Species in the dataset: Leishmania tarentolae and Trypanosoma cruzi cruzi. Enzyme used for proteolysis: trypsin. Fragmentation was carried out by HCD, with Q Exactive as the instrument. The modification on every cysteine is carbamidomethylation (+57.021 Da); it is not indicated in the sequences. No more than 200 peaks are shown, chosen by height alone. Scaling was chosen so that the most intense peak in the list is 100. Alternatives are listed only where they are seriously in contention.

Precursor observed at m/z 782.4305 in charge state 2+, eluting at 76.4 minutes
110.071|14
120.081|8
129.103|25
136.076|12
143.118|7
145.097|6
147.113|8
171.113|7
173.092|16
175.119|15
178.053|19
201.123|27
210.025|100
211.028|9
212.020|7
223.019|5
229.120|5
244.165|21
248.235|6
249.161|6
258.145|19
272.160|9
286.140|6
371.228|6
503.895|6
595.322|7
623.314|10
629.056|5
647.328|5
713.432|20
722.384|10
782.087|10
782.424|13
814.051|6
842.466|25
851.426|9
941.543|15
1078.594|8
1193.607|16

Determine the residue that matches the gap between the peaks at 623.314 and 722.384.
Observed difference: 99.070. Matching residue: valine (V). Residue mass: 99.068.

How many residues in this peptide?
14 residues.

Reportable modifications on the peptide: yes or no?
Negative.

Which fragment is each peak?
175.119 y1+
713.432 y6+
842.466 y7+
941.543 y8+
1078.594 y9+
258.145 b3+
371.228 b4+
623.314 b6+
722.384 b7+
851.426 b8+
595.322 a6+
782.424 precursor++
110.071 imm(H)

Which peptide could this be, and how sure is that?
SGLLDHVEPAEKIR, probability 99%

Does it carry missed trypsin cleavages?
It contains 1, located after K12.

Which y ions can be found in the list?
y1, y6, y7, y8 and y9.

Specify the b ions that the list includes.
b3, b4, b6, b7 and b8.

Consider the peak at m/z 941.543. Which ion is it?
The ion y8+ gives the peak at m/z 941.543; it corresponds to the last 8 residues (VEPAEKIR), charge 1+.